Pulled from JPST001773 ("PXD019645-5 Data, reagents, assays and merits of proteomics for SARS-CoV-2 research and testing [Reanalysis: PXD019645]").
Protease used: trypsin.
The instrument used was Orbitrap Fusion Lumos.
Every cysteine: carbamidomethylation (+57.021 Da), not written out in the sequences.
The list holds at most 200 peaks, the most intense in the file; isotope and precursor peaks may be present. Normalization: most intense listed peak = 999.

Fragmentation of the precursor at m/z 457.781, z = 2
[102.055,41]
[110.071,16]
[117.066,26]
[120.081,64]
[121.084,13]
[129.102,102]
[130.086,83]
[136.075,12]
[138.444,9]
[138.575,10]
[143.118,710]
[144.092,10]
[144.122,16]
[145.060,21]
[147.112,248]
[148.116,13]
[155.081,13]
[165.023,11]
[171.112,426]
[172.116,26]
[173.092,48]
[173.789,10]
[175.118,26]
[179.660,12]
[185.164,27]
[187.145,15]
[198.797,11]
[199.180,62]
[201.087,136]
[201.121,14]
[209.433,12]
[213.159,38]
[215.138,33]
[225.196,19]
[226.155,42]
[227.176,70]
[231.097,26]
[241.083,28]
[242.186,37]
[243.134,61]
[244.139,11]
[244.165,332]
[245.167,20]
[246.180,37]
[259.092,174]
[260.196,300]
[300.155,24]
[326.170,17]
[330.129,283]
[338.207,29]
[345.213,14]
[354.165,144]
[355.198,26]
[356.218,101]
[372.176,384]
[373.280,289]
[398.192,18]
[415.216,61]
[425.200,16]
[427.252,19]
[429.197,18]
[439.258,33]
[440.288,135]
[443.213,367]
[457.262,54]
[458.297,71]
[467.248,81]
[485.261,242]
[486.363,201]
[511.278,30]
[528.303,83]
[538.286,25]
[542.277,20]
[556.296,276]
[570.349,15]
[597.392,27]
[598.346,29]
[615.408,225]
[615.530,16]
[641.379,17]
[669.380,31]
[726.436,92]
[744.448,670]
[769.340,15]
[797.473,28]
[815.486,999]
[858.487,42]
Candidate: VAEEILIK (prob. 99%)
Modifications: none
Chemical formula: C42H75N9O13
Monoisotopic mass: 913.5484 Da
Explained intensity: 78%
Neutral mass: 913.547 Da
Order taken from the database: none
Ion assignments: {"102.055": "immonium E", "129.102": "y1-H2O", "130.086": "y1-NH3", "143.118": "a2", "144.122": "a2 isotope", "147.112": "y1", "148.116": "y1 isotope", "171.112": "b2", "172.116": "b2 isotope", "173.092": "internal-AE-CO", "199.180": "internal-IL-CO", "201.087": "internal-AE", "215.138": "internal-EI-CO", "227.176": "internal-IL", "231.097": "internal-EE-CO", "241.083": "internal-EE-H2O", "242.186": "y2-H2O", "243.134": "internal-EI", "244.139": "internal-EI isotope", "259.092": "internal-EE", "260.196": "y2", "300.155": "b3", "330.129": "internal-AEE", "338.207": "internal-EIL-H2O", "354.165": "internal-EEI-H2O", "356.218": "internal-EIL", "372.176": "internal-EEI", "373.280": "y3", "429.197": "b4", "443.213": "internal-AEEI", "485.261": "internal-EEIL", "486.363": "y4", "542.277": "b5", "597.392": "y5-H2O", "615.408": "y5", "726.436": "y6-H2O", "744.448": "y6", "797.473": "y7-H2O", "815.486": "y7"}